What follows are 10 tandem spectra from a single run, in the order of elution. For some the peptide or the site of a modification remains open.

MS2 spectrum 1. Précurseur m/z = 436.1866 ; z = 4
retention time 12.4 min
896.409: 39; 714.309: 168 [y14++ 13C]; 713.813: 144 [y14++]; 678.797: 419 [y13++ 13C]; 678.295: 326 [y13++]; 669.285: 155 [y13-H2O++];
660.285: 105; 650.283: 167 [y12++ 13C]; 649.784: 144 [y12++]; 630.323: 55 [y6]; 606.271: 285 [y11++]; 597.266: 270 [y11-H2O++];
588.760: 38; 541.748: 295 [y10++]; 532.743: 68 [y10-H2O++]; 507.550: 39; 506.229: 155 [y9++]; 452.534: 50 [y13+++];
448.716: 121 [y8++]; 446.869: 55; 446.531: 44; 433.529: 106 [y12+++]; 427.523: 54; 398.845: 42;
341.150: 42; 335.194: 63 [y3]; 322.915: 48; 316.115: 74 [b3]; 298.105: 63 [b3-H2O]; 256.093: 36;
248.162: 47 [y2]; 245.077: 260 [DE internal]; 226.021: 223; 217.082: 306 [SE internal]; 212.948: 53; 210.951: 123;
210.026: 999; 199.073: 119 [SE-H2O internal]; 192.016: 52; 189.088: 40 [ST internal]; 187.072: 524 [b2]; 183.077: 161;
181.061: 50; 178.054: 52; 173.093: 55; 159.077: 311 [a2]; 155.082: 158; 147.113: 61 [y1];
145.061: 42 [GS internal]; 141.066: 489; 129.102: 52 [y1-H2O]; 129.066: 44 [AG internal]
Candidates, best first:
  ADEAGSEADHEGTHSTK	0.99
Mass error: -0.8 ppm | Cleavages seen: 12 of 16 | Observed mass: 1740.717 Da

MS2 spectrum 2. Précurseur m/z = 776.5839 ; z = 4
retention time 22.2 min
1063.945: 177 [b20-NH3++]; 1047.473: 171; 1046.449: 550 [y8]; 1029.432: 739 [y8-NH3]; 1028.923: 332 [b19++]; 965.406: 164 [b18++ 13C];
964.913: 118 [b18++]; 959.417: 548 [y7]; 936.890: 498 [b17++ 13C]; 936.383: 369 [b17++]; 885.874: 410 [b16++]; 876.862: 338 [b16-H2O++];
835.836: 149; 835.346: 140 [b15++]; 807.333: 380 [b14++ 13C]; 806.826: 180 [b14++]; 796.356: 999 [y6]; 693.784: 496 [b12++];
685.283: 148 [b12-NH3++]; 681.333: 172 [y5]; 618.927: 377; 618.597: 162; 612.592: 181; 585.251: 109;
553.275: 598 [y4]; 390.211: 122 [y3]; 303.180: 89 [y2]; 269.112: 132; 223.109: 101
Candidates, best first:
  C(+57.02)DNC(+57.02)RRPGGEPSPEGTTGQSYN(+0.98)QYSQR picked at isotope +1	0.90
Cleavages seen: 13 of 26 | Observed mass: 3102.306 Da (M+1 peak)

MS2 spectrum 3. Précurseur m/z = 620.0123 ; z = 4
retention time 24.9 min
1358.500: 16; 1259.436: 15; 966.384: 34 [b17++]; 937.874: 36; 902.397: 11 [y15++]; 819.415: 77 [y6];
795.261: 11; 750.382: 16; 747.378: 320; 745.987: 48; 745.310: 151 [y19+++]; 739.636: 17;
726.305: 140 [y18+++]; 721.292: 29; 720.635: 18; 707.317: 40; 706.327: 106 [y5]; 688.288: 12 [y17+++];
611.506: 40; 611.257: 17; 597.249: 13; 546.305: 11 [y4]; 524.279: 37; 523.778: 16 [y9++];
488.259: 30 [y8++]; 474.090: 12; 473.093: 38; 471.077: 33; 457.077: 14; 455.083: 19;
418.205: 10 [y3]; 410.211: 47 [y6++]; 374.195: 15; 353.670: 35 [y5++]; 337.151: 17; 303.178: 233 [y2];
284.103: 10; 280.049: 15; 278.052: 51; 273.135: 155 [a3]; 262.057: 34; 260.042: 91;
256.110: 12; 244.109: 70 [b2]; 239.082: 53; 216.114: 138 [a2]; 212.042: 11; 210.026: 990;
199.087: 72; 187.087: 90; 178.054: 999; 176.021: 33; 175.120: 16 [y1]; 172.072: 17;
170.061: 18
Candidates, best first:
  GWGNSD(+57.02)C(+57.02)THDEDAGVIC(+57.02)KDQR	0.25
  GWGNSDC(+57.02)THDED(+57.02)AGVIC(+57.02)KDQR	0.15
  GWGNSDC(+57.02)TH(+57.02)DEDAGVIC(+57.02)KDQR	0.15
  GWGNSDC(+57.02)THDE(+57.02)DAGVIC(+57.02)KDQR	0.05
  something unlisted	0.40
The fragments leave the site open.
Observed mass: 2476.020 Da

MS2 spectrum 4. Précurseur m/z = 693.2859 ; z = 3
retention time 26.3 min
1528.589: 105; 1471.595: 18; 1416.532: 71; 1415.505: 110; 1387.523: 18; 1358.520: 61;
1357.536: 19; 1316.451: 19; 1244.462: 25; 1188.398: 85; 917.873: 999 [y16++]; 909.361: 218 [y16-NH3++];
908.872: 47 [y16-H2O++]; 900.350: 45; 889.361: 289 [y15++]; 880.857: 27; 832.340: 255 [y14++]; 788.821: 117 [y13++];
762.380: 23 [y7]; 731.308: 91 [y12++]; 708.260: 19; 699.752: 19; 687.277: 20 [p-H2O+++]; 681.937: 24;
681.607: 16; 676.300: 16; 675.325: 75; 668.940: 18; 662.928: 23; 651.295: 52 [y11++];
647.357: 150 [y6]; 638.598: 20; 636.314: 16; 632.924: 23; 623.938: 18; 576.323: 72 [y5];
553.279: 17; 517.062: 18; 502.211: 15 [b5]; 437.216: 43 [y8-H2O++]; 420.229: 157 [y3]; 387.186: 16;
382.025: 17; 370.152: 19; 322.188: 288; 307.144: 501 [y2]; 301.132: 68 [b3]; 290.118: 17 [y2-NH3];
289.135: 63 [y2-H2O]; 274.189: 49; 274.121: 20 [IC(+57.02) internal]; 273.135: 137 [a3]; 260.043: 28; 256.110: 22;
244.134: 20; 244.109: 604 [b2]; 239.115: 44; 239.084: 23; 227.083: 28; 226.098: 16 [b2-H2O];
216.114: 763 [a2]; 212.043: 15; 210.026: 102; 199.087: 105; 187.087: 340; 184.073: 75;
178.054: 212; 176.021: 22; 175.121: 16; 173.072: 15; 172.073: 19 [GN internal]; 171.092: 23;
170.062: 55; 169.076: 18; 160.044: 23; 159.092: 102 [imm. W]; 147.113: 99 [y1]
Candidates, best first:
  GWGNSDC(+57.02)TH(+57.02)DEDAGVIC(+57.02)K	0.40
  GWGNSDC(+57.02)THDE(+57.02)DAGVIC(+57.02)K	0.20
  GWGNSDC(+57.02)THD(+57.02)EDAGVIC(+57.02)K	0.15
  something unlisted	0.25
The fragments leave the site open.
Observed mass: 2076.836 Da

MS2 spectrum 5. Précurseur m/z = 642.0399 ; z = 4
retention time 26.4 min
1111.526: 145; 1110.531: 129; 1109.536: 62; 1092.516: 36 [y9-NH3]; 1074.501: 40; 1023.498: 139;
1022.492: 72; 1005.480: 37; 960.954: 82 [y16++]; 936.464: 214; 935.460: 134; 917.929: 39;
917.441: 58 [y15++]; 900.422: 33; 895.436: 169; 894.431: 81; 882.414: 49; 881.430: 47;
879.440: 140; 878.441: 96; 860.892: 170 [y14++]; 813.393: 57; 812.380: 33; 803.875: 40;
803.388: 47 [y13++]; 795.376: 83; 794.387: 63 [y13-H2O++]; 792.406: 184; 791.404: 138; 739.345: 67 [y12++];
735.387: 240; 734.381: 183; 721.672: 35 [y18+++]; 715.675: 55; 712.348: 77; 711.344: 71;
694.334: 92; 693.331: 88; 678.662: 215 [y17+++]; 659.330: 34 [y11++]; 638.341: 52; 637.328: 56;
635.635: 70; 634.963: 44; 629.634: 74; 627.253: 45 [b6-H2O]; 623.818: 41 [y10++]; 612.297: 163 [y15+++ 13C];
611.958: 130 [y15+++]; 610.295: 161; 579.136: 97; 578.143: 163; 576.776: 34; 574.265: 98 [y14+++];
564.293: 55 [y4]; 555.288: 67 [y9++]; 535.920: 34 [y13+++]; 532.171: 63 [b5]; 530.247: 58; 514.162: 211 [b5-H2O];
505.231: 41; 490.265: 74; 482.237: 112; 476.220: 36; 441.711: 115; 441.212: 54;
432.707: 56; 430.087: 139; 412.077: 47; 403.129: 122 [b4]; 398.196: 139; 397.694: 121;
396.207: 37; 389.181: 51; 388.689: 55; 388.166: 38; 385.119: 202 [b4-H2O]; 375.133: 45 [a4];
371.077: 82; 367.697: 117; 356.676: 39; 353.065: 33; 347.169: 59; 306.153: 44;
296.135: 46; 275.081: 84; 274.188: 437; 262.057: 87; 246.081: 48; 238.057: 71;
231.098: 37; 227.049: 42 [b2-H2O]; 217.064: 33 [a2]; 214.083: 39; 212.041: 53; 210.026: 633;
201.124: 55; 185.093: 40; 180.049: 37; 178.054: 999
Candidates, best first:
  C(+39.99)TGTELSLDQC(+57.02)AHHGTHITC(+57.02)KR	0.70
  something unlisted	0.30
Observed mass: 2564.130 Da

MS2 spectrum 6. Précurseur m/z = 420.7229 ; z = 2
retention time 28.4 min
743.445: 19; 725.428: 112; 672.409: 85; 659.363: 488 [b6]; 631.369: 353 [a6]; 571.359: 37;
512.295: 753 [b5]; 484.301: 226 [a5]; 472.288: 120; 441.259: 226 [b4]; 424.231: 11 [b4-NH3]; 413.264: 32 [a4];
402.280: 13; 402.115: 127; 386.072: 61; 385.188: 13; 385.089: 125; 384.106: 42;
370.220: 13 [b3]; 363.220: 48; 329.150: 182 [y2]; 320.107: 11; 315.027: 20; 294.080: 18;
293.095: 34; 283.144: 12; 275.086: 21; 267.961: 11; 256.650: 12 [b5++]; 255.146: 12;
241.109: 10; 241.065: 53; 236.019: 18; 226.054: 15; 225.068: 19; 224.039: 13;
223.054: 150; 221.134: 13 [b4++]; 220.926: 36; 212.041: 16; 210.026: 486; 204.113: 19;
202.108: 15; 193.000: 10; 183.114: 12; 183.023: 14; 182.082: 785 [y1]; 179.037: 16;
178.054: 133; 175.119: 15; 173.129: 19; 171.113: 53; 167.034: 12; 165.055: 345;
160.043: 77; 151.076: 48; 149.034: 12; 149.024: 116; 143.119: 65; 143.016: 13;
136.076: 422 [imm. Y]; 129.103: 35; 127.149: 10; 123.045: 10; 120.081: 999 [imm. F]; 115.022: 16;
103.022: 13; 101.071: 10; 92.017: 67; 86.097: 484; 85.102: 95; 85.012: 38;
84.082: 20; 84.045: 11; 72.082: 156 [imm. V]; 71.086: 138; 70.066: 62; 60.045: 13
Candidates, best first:
  RVNAAFY	0.65
  something unlisted	0.35
Observed mass: 839.431 Da

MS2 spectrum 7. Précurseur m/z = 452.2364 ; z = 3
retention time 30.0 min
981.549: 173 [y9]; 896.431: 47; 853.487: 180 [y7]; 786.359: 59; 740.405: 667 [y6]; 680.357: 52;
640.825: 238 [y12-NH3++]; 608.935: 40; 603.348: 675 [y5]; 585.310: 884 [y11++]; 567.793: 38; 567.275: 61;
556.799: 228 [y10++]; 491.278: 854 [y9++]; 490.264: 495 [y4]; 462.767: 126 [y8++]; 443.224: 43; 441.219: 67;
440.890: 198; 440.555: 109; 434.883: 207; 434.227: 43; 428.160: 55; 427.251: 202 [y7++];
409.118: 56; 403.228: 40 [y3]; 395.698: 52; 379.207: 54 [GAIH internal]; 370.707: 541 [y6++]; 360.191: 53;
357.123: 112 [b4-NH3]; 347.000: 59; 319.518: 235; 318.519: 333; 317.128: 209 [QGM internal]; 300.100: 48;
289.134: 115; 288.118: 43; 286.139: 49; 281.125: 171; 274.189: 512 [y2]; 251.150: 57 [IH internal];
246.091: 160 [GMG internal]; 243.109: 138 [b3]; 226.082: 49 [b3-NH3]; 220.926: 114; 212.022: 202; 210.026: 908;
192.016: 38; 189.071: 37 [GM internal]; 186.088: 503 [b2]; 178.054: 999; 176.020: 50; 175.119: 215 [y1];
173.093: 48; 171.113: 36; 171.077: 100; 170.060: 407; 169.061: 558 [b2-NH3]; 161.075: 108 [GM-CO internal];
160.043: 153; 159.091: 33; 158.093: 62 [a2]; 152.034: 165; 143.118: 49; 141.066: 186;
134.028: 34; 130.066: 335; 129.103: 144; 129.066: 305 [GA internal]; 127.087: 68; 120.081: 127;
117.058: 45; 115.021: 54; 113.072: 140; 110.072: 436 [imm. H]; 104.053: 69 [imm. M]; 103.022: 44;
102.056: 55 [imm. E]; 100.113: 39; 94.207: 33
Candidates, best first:
  GQGMGAIHLSEVR	0.99
Mass error: +3.7 ppm | Cleavages seen: 11 of 12 | Observed mass: 1353.687 Da

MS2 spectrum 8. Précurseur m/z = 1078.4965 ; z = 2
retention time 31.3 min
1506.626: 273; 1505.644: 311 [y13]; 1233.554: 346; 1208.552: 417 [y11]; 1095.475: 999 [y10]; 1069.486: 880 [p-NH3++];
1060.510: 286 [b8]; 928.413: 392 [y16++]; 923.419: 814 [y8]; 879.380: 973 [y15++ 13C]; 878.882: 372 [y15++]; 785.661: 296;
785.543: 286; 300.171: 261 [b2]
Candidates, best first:
  IWVHNC(+57.02)HIGDAFSEEANR picked at isotope +1	0.90
Cleavages seen: 6 of 17 | Observed mass: 2154.978 Da (M+1 peak)

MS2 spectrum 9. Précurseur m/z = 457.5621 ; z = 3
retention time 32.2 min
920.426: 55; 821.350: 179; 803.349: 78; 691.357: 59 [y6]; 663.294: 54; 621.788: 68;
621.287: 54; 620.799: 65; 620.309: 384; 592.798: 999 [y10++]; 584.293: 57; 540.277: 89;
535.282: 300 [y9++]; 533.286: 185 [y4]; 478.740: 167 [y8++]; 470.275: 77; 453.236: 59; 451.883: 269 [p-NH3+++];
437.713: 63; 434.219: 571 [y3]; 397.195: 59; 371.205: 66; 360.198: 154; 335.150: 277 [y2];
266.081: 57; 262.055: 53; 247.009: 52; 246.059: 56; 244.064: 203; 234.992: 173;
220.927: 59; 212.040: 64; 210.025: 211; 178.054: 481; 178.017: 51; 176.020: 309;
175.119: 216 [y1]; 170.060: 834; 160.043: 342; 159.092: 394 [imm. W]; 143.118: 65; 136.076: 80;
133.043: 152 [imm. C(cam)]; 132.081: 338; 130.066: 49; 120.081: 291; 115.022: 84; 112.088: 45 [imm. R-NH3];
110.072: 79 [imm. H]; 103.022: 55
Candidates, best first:
  WDLH(+57.02)AASVVC(+57.02)R	0.70
  something unlisted	0.30
Observed mass: 1369.664 Da

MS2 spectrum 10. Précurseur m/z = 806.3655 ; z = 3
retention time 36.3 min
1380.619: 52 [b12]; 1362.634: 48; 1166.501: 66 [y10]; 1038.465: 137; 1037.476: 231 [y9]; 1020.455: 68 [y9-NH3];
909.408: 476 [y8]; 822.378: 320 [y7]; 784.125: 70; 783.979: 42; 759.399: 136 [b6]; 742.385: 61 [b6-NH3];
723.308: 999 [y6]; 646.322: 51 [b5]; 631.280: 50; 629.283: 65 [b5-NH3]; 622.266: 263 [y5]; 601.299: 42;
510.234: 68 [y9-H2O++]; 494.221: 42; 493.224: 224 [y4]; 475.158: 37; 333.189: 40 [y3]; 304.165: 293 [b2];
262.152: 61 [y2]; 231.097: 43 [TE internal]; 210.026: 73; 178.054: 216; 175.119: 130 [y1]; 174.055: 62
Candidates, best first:
  IW(+3.99)LDNLSC(+57.02)SGTEQSVTEC(+57.02)ASR	0.90
Mass error: +4.6 ppm | Cleavages seen: 13 of 20 | Observed mass: 2416.075 Da

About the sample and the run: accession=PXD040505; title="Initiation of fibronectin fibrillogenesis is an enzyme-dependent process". Sample origin: Homo sapiens. Cleaved with trypsin. Fragmentation by HCD.